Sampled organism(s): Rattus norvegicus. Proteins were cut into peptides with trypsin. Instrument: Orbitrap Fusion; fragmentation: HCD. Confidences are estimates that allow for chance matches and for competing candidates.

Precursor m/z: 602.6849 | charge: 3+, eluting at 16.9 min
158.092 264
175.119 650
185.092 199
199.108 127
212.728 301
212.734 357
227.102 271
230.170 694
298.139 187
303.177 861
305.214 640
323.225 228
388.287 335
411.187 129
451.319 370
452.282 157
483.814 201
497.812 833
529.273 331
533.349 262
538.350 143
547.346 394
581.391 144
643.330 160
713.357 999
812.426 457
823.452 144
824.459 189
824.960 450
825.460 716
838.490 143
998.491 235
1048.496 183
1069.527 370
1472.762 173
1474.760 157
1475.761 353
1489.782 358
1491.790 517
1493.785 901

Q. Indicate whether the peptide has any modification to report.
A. Affirmative: a TMTpro tag on the N-terminus and a TMTpro tag on K1.

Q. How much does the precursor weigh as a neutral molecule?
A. 1805.033 Da, from (m/z − 1.00728) × 3.

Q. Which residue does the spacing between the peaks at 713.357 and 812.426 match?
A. For a gap of 99.069, the match is valine (V), with residue mass 99.068.

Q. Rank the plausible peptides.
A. [+304.2071]-K[+304.2071]AGEVPSPEAGR (0.99)

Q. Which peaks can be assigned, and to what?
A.
175.119 → y1
303.177 → y3
529.273 → y5
713.357 → y7
812.426 → y8
998.491 → y10
1069.527 → y11
497.812 → b4++
547.346 → b5++
158.092 → y1-NH3
298.139 → internal-PEA
411.187 → internal-PSPE
305.214 → tag ion

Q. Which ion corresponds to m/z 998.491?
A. The peak at m/z 998.491 is y10: the last 10 residues (GEVPSPEAGR), charge 1+.

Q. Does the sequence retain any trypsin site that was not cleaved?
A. 1, on the C-terminal side of K1.

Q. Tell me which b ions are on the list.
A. b4 and b5.